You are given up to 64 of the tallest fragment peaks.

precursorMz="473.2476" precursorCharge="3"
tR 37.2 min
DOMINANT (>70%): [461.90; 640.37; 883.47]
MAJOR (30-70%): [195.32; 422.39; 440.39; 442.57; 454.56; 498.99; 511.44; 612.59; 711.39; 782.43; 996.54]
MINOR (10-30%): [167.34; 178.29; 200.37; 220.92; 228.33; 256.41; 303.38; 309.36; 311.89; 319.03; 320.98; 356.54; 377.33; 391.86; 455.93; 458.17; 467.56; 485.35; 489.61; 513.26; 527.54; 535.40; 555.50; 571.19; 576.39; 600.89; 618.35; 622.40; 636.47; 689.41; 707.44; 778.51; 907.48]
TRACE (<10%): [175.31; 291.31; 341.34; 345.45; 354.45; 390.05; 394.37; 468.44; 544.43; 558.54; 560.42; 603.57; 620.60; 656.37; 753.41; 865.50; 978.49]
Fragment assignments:
m/z 175.31: y1
m/z 303.38: y2
m/z 440.39: y3
m/z 220.92: y3^2
m/z 511.44: y4
m/z 256.41: y4^2
m/z 640.37: y5
m/z 320.98: y5^2
m/z 711.39: y6
m/z 356.54: y6^2
m/z 782.43: y7
m/z 391.86: y7^2
m/z 883.47: y8
m/z 442.57: y8^2
m/z 996.54: y9
m/z 498.99: y9^2
m/z 555.50: y10^2
m/z 612.59: y11^2
m/z 195.32: b2
m/z 309.36: b3
m/z 422.39: b4
m/z 535.40: b5
m/z 636.47: b6
m/z 319.03: b6^2
m/z 707.44: b7
m/z 354.45: b7^2
m/z 778.51: b8
m/z 390.05: b8^2
m/z 907.48: b9
m/z 978.49: b10
m/z 558.54: b11^2
m/z 603.57: y11-H2O^2
m/z 291.31: b3-H2O
m/z 689.41: b7-H2O
m/z 345.45: b7-H2O^2
m/z 394.37: a4
m/z 454.56: b9^2 or y12^3
m/z 622.40: b12^2 or y5-H2O
m/z 467.56: precursor-H2O^3
Rank 1: GHNIITAAEAHQR
Conf.: high, 99%
Other candidates: n/a
PTMs: none | Chemical formula: C59H96N22O19 | Theoretical neutral mass: 1416.7222 Da | Intensity explained: 74% | Source protein: Tripartite motif-containing protein 72 (TRIM72, A0A6J0UQD9) | Protein's organism: Pogona vitticeps | Residues whose order the peaks leave open: G1-H2

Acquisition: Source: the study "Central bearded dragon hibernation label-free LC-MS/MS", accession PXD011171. The origin of the sample is Pogona vitticeps. The study profiles transcriptome and proteome changes across the hibernation season in a reptile, the central bearded dragon. Brain, heart and skeletal muscle were taken from three male animals per time point; proteomics compared late hibernation with 2 months post-arousal using label-free quantification. The protease used was trypsin. MS instrument: Orbitrap Fusion Lumos. Fragment tolerance: 0.5 m/z.